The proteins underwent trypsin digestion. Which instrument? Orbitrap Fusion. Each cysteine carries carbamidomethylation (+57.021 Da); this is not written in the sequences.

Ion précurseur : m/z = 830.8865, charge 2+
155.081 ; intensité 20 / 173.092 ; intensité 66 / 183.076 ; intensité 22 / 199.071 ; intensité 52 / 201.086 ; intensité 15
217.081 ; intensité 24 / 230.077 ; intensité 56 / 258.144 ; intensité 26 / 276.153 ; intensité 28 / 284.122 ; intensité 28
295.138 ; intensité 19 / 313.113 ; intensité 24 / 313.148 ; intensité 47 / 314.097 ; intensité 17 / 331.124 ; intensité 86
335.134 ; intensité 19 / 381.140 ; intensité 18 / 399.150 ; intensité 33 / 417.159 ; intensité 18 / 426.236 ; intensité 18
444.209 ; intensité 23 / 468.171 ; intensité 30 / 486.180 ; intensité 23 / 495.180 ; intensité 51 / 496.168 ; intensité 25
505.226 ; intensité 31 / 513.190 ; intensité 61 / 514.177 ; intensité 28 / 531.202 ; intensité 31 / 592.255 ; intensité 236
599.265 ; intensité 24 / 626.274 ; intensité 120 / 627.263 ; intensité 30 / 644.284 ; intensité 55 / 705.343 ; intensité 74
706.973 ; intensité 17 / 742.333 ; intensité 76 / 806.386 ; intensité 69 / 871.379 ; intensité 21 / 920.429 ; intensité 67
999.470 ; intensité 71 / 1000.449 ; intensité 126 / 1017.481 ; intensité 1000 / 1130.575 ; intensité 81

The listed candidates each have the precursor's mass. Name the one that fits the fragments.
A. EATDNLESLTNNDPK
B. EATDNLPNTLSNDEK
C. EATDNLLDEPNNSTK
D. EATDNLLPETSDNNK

EATDNLPNTLSNDEK, labeled B.

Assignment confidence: very strong
Ions assigned:
1017.48 y9
592.26 y5
1000.45 y9-NH3
626.27 b6-H2O
331.12 int TDN
1130.58 y10
705.34 y6
999.47 y9-H2O
806.39 y7
920.43 y8
173.09 a2
513.19 b5-H2O
230.08 int DN
644.28 b6
199.07 int TD-H2O
313.15 int PNT
399.15 b4-H2O
531.20 b5
505.23 y4
627.26 b6-NH3
284.12 b3-H2O
514.18 b5-NH3
276.15 y2
258.14 y2-H2O
313.11 int TDN-H2O
217.08 int TD
444.21 int TDNL
183.08 b2-H2O
295.14 int PNT-H2O
417.16 b4
426.24 int LPNT
201.09 b2